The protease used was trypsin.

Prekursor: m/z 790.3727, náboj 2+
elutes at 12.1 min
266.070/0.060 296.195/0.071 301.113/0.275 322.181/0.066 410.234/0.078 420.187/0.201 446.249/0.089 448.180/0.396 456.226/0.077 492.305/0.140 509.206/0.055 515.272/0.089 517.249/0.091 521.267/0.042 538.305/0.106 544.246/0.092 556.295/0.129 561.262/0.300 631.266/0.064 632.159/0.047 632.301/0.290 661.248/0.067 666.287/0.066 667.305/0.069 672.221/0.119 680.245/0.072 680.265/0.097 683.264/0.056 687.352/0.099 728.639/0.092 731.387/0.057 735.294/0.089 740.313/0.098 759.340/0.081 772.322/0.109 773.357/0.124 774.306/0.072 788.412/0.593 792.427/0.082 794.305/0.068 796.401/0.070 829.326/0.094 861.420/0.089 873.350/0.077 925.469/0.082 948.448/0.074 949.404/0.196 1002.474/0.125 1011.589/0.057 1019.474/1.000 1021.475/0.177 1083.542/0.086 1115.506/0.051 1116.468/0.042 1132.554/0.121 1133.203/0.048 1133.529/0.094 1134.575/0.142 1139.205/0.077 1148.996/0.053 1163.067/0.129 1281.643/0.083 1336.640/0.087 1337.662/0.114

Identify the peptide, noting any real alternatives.
1. DQGFIAC(cam)GGEDGLLK, 0.99

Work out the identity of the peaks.
ion	m/z
y10	1019.47
y8	788.41
b4	448.18
b5	561.26
b6	632.30
b3	301.11
a4	420.19
y11	1132.55
b5-NH3	544.25
y13	1336.64
y9	948.45
b7-H2O	774.31
y7	731.39

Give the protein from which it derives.
WD repeat-containing protein 35 (Wdr35, Q8BND3), residues 25 to 39 (other genes whose proteins hold it: 1).